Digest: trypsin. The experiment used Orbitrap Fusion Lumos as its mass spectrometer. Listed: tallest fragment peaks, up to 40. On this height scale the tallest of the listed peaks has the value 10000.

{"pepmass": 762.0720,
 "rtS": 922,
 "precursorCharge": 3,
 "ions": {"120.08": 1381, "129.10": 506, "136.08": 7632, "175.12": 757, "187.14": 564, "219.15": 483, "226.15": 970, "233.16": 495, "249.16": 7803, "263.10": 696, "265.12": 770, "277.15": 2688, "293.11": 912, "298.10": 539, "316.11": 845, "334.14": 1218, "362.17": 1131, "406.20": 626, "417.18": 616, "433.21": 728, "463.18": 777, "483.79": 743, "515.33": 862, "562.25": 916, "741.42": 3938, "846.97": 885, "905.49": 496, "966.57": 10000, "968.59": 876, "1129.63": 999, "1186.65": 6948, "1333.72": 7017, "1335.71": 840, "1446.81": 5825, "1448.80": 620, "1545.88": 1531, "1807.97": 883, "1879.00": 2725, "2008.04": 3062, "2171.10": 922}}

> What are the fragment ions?
966.57 y8; 249.16 a2; 136.08 imm Y; 1333.72 y11; 1186.65 y10; 1446.81 y12; 741.42 y6; 2008.04 y17; 1879.00 y16; 277.15 b2; 1545.88 y13; 120.08 imm F; 334.14 internal ADF; 362.17 internal DFV; 1129.63 y9; 226.15 internal PK; 2171.10 y18; 293.11 internal YE; 846.97 y14++; 1807.97 y15; 515.33 y4; 316.11 internal EAD; 463.18 internal EADF; 265.12 internal YE-CO; 175.12 y1; 483.79 y8++; 433.21 internal ADFV; 263.10 internal DF; 406.20 b3; 298.10 internal EAD-H2O

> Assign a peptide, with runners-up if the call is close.
LYEADFVLFGYPKPENLLR
ID confidence: very high
Also possible: n/a